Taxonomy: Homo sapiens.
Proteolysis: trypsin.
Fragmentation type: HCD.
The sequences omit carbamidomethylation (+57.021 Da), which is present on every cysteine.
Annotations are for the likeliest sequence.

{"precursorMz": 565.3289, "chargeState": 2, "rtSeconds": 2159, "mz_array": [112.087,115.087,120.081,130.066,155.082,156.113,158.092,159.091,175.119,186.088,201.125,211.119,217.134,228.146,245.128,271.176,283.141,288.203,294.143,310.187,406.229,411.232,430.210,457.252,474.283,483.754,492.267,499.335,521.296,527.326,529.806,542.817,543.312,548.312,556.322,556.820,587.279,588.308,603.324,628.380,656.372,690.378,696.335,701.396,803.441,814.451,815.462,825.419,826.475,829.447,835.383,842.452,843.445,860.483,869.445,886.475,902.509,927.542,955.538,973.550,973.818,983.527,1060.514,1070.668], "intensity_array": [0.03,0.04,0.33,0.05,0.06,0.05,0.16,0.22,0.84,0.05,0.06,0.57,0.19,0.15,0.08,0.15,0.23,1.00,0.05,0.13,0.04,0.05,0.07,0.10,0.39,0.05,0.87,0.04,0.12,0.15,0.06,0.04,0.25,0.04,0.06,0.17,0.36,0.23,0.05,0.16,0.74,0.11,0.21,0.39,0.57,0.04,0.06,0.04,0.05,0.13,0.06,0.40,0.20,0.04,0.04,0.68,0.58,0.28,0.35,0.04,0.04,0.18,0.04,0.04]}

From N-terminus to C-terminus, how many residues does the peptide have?
Peptide length = 9 residues.

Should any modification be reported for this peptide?
Nope.

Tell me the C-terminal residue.
Arginine, written R.

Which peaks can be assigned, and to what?
y1 +R 175.119; y2 +L 288.203; y3 +W 474.283; y4 +E 603.324; y6 +TV 803.441; y7 +V 902.509; y8++ +R 529.806; b2 +AR 228.146; b5 +VTV 527.326; b6 +E 656.372; b7 +W 842.452; b8 +L 955.538; y1-NH3 158.092; y2-NH3 271.176; y3-NH3 457.252; y8-NH3++ 521.296; b2-NH3 211.119; b3-NH3 310.187; b4-NH3 411.232; b7-NH3 825.419; a5 499.335; a6 628.380; a7 814.451; a8 927.542; p-H2O++ 556.322; int VT 201.125; immonium R-NH3 112.087; immonium W 159.091

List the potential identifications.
{"ARVTVEWLR": 0.99}

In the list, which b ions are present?
b2, b5, b6, b7 and b8.

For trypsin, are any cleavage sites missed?
After R2; 1 in total.